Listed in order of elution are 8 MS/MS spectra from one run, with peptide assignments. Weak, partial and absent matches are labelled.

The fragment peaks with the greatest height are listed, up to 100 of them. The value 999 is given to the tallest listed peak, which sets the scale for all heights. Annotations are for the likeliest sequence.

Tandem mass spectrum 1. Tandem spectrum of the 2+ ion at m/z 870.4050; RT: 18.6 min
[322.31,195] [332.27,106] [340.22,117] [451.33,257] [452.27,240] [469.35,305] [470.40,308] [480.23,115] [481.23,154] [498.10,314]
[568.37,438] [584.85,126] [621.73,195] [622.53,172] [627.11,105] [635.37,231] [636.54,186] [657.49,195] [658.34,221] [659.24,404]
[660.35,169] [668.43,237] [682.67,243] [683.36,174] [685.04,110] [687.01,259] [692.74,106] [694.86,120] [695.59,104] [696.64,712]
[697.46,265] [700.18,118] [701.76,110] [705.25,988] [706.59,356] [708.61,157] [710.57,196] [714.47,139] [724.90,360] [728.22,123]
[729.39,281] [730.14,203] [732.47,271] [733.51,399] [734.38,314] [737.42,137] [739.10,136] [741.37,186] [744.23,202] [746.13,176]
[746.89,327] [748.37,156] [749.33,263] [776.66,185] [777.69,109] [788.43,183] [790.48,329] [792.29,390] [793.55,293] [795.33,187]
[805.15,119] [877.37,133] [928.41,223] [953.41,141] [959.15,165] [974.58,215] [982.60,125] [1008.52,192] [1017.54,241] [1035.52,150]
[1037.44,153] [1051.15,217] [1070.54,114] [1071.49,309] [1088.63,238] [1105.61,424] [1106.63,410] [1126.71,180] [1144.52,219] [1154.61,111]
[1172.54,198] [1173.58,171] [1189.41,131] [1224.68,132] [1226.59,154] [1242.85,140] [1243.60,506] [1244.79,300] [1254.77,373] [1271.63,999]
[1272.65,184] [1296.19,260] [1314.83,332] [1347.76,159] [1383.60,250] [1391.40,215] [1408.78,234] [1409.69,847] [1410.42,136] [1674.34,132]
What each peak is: -
Sequence: no reliable match

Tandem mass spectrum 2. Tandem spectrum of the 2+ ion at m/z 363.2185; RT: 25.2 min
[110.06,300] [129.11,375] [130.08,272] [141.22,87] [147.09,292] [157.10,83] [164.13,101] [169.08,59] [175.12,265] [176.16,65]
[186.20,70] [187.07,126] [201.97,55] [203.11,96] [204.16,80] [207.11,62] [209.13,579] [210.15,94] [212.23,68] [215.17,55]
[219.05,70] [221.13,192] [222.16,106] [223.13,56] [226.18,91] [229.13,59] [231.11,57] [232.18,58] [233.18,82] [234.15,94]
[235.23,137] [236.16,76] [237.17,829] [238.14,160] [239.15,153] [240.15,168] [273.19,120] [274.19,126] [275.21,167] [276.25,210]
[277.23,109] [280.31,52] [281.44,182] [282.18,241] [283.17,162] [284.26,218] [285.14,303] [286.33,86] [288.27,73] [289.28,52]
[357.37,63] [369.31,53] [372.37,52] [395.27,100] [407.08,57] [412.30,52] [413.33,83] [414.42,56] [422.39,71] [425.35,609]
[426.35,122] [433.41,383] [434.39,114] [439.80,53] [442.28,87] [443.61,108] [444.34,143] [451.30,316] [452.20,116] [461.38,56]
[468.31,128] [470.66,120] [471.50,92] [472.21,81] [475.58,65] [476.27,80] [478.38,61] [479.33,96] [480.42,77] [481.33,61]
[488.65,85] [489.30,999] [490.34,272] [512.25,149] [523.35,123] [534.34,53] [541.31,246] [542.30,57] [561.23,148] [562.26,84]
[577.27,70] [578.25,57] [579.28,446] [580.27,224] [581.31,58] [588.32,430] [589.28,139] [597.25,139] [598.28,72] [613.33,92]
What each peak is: -
Sequence: no confident match

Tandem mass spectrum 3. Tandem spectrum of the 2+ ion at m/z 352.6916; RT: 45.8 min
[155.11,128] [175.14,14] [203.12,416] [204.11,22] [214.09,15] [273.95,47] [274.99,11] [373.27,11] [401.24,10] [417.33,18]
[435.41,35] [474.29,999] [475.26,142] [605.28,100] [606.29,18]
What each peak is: -
Sequence: unidentified

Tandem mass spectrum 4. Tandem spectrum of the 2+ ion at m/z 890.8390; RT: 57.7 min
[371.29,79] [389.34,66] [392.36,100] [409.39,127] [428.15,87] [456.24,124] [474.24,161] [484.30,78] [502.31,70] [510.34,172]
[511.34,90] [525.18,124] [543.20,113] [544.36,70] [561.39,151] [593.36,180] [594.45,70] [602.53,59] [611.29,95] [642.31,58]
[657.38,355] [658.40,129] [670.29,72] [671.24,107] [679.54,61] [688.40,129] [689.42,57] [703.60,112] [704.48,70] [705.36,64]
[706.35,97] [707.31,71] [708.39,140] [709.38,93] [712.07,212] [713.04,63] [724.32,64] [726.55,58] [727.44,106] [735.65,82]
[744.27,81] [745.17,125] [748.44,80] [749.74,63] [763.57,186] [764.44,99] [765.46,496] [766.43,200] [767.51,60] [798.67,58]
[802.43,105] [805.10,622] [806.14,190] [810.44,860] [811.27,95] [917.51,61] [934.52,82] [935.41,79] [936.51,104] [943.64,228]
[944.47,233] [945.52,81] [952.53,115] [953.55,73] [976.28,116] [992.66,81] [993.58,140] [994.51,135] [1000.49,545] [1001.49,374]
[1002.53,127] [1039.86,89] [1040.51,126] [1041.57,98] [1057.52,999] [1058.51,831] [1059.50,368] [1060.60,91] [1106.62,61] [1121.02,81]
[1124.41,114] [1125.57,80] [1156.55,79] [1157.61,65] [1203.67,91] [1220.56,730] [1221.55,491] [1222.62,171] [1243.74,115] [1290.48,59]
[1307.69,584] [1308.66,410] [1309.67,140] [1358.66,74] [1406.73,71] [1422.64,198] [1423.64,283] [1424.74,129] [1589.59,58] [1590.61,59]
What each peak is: -
Sequence: no peptide assigned

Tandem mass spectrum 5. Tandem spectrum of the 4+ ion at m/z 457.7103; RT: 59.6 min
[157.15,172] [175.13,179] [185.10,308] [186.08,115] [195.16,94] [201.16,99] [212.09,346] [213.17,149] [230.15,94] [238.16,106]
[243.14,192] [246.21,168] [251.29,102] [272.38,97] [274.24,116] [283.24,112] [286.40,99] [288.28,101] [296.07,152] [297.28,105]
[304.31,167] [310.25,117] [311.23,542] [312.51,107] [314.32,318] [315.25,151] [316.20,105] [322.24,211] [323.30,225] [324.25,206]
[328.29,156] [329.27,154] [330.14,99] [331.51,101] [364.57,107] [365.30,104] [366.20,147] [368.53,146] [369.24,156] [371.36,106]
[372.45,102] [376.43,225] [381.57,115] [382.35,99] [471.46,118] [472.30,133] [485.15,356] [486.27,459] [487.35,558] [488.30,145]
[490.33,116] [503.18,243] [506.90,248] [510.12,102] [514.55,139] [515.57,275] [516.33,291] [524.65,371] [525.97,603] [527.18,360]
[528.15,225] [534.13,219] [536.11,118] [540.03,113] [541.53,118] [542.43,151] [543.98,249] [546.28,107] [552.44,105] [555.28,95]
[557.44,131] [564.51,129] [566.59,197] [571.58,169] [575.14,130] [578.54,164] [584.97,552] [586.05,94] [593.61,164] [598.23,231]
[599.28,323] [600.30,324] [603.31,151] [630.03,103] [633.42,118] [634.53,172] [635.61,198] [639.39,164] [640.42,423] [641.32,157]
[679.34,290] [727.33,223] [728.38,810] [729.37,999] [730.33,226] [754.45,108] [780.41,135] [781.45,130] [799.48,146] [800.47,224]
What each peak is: -
Sequence: not identified

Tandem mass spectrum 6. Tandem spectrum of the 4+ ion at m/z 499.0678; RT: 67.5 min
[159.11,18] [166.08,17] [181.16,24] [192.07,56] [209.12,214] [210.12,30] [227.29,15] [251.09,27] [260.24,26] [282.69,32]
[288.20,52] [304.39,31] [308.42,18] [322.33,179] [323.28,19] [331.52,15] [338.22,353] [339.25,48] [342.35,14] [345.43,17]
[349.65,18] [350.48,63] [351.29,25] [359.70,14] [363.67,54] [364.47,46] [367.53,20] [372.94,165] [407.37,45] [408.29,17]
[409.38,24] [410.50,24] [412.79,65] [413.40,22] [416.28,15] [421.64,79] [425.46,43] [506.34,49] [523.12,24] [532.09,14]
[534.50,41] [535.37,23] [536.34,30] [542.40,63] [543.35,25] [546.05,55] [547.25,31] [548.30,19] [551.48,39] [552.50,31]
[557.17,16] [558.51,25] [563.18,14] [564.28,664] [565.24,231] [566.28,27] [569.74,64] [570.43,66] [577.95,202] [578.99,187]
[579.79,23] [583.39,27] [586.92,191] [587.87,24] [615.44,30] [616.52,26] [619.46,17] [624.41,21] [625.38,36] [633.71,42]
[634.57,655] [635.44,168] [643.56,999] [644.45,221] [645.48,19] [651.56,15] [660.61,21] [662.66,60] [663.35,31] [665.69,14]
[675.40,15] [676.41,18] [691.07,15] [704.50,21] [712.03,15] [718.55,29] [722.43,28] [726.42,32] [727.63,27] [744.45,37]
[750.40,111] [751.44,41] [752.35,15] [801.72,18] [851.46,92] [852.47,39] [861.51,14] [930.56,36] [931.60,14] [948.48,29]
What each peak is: -
Sequence: unknown

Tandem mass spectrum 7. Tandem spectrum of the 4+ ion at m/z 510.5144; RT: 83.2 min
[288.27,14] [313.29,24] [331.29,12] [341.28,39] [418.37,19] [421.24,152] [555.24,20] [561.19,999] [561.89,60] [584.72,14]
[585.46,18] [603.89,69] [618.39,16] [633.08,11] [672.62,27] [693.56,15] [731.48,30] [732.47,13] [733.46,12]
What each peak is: y5 672.62; y14^3 561.19; y16^3 +GA 603.89; b4-18 341.28
Sequence: ETGAPEERPLISSVFHNR [0.65]; else something else [0.35]

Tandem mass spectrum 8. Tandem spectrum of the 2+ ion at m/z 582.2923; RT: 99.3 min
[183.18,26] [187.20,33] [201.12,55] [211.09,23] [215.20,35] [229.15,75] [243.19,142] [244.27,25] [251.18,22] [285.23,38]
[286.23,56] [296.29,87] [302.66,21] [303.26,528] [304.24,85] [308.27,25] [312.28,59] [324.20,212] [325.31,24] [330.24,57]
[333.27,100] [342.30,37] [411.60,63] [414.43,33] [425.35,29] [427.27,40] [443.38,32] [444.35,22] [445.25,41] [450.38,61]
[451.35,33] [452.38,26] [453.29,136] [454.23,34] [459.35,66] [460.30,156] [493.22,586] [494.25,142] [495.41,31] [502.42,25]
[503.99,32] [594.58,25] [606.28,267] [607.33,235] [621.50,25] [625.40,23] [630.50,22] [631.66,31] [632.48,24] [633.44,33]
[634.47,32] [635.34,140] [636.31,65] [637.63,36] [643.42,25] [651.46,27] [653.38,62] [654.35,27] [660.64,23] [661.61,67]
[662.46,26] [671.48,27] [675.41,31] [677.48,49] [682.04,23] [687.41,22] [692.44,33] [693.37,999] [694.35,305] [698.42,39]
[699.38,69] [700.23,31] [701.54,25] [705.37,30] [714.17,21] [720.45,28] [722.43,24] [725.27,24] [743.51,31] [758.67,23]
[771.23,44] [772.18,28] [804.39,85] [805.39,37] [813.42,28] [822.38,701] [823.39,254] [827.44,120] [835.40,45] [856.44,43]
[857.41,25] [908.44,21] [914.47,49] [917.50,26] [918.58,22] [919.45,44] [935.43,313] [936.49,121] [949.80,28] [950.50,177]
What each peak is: y2 +WK 333.27; y3 +C(cam) 493.22; y4 +I 606.28; y5 +S 693.37; y6 +E 822.38; y7 +I 935.43; b2 +EV 229.15; y6-18 804.39; y7-18 917.50; b2-18 211.09; b3-18 324.20; b4-18 453.29; b6-18 653.38; b7-18 813.42; a2 201.12; b4-18 isotope 454.23; y3 isotope 494.25; b6-18 isotope 654.35; y5 isotope 694.35; y6 isotope 823.39; y7 isotope 936.49
Sequence: EVIESIC(cam)WK [0.98]
Calculated mass: 1162.5692 Da
Explained intensity: 53%

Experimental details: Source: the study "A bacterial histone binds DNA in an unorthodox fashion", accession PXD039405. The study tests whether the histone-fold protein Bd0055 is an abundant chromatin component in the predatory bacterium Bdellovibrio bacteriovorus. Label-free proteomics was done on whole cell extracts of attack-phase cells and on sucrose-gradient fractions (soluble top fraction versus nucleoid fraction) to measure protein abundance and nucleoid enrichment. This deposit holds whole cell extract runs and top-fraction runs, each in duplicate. The peptides result from digestion with trypsin. Precursor fragmentation: CID. MS2 resolution: low (0.5 m/z tolerance).